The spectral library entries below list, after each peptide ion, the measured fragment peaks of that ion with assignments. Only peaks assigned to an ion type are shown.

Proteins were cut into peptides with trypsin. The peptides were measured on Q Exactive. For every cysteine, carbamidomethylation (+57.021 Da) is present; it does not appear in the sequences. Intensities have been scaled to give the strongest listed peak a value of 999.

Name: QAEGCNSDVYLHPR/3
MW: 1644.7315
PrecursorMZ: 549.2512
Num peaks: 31
133.043 266 immonium C(cam)
136.076 834 immonium Y
169.061 107 EG-H2O internal
172.108 159 a2
175.119 358 y1
182.093 159 b2-H2O
183.077 277 b2-NH3
187.072 131 EG internal
200.103 95 b2
202.082 153 NS internal
203.066 69 SD internal
218.060 110 GC internal
255.145 129 y2-NH3
272.172 999 y2
312.119 101 b3-NH3
317.109 82 NSD internal
368.156 71 b4-H2O
386.167 77 b4
409.231 716 y3
414.213 78 YLH internal
522.315 555 y4
528.187 76 b5-H2O
642.230 92 b6-H2O
685.378 858 y5
784.447 356 y6
844.289 348 b8-H2O
899.473 156 y7
943.357 83 b9-H2O
986.507 127 y8
1100.551 104 y9
1106.417 56 b10-H2O
Match confidence: secure, 99%

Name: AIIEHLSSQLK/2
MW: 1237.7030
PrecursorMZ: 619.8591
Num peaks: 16
86.097 999 immonium L/I
101.071 40 immonium Q
102.056 188 immonium E
110.072 241 immonium H
129.102 352 y1-H2O
130.086 352 y1-NH3
147.113 438 y1
157.134 448 a2
185.129 334 b2
260.197 117 y2
338.182 32 HLS internal
562.319 135 y5
675.404 118 y6
812.463 45 y7
941.504 100 y8
1054.586 44 y9
Match confidence: secure, 99%

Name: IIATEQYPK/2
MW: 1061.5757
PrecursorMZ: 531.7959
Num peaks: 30
74.061 21 immonium T
84.045 30 immonium E-H2O
84.082 55 immonium K-NH3
86.097 999 immonium L/I
101.072 28 immonium Q
102.055 19 immonium E
129.102 186 y1-H2O
130.086 29 y1-NH3
136.076 39 immonium Y
145.097 17 AT-CO internal
147.113 59 y1
155.082 15 AT-H2O internal
157.134 17 IA-CO internal
173.092 25 AT internal
185.128 28 IA internal
199.181 465 a2
226.155 28 y2-H2O
227.176 120 b2
244.166 132 y2
258.108 27 EQ internal
302.135 14 ATE internal
359.157 17 TEQ internal
407.229 53 y3
430.193 32 ATEQ internal
535.289 18 y4
664.331 20 y5
765.379 46 y6
818.407 17 y7-H2O
836.415 179 y7
949.500 22 y8
Match confidence: secure, 99%

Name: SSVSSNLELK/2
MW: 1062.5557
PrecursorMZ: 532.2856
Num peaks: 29
84.045 144 immonium E-H2O
84.082 135 immonium K-NH3
86.097 557 immonium L/I
87.056 109 immonium N
102.056 282 immonium E
129.103 317 y1-H2O
130.087 159 y1-NH3
147.077 823 a2
147.113 323 y1
157.061 105 b2-H2O
159.113 464 SV-CO internal
169.097 48 SV-H2O internal
175.072 622 b2
187.108 148 SV internal
200.140 41 NL-CO internal
228.135 119 NL internal
243.134 47 LE internal
256.129 490 b3-H2O
260.197 311 y2
274.140 98 b3
289.114 54 SSN internal
371.230 140 y3-H2O
389.240 128 y3
402.198 130 SSNL internal
444.209 39 SNLE internal
502.325 60 y4
703.399 394 y6
790.432 999 y7
889.501 205 y8
Match confidence: secure, 99%

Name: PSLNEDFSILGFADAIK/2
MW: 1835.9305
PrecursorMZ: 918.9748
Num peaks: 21
129.103 311 y1-H2O
130.087 325 y1-NH3
147.113 555 y1
157.097 524 a2
167.082 866 b2-H2O
185.092 999 b2
244.093 141 NE internal
280.166 601 b3-H2O
298.177 235 b3
331.234 565 y3
412.219 291 b4
446.260 213 y4
517.299 209 y5
541.262 317 b5
721.388 815 y7
834.472 817 y8
947.556 295 y9
1034.589 721 y10
1181.655 282 y11
1296.681 232 y12
1539.773 218 y14
Match confidence: secure, 99%

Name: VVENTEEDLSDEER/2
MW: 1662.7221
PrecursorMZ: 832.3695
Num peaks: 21
171.149 999 a2
175.119 131 y1
199.144 480 b2
216.098 54 NT internal
226.082 49 EN-H2O internal
244.093 65 EN internal
245.077 32 ED internal
304.161 205 y2
433.204 142 y3
635.263 304 y5
748.347 250 y6
863.375 253 y7
974.405 71 y8-H2O
992.417 227 y8
1103.449 51 y9-H2O
1121.456 183 y9
1222.503 182 y10
1319.529 118 y11-NH3
1336.548 255 y11
1447.580 73 y12-H2O
1465.587 186 y12
Match confidence: secure, 99%